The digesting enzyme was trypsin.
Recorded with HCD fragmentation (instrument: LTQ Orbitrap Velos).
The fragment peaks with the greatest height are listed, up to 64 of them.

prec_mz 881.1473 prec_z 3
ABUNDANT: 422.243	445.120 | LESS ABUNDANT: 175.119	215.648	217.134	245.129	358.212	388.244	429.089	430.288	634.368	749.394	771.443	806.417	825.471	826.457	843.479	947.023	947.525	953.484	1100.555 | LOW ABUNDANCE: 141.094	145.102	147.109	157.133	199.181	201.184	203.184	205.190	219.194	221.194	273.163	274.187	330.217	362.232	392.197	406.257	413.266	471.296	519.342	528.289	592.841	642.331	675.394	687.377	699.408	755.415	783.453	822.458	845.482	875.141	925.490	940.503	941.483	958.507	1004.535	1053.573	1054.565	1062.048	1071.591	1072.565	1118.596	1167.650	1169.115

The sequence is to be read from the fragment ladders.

A precursor at m/z 881.1473 with charge 3+ means a neutral mass of 2640.420 Da.

Starting from water plus a proton (19.018), the y series reads from the C-terminus:
y1 175.119: +156.101 = R
y2 274.187: +99.068 = V
y3 430.288: +156.101 = R
y(n) 843.479: +413.191 = an unresolved gap
y(n) 958.507: +115.028 = D
y(n) 1071.591: +113.084 = L/I
Delta mass, final y ion to intact peptide (MH+): 1569.84 = an unresolved gap

b series from the N-terminal end, starting value H+ (1.007):
b1 406.257: +405.250 = T with the terminal +304.21
b2 519.342: +113.085 = L/I
b3 634.368: +115.026 = D
b4 749.394: +115.026 = D
b5 806.417: +57.023 = G
b6 953.484: +147.067 = F
b7 1100.555: +147.071 = F

Given the precursor mass, the b ion at 1100.555 and the y ion at 1071.591 break bonds that are 470.29 apart: an unresolved gap

Together the steps give [iTRAQ8plex]-TLDDGFF{470.29}LD{413.191}RVR, with each open stretch written as its mass. I and L are not distinguished.

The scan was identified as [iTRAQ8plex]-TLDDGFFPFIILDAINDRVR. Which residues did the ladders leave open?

470.29: PFII, 470.289 by calculation
413.191: AIND, 413.191 by calculation
Its calculated mass is 2640.422 Da, and the precursor gives 2640.420.

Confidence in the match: 0.99
Peak assignments:
175.119	y1
215.648	y3(2+)
217.134	internal FP-CO
245.129	internal FP
273.163	y4(2+)
274.187	y2
358.212	internal PFI
392.197	internal FFP
406.257	b1
413.266	y3-NH3
422.243	y7(2+)
430.288	y3
471.296	internal PFII
519.342	b2
528.289	y4-NH3
592.841	y10(2+)
634.368	b3
642.331	y5-NH3
699.408	internal PFIILD
749.394	b4
755.415	y6-NH3
771.443	y13(2+)
806.417	b5
825.471	y7-H2O
826.457	y7-NH3
843.479	y7
875.141	parent-H2O(3+)
925.490	a6
940.503	y8-H2O
941.483	y8-NH3
947.023	y16(2+)
947.525	y16(2+) iso1
953.484	b6
958.507	y8
1004.535	y17(2+)
1053.573	y9-H2O
1054.565	y9-NH3
1062.048	y18(2+)
1071.591	y9
1072.565	a7
1100.555	b7
1118.596	y19(2+)
1167.650	y10-NH3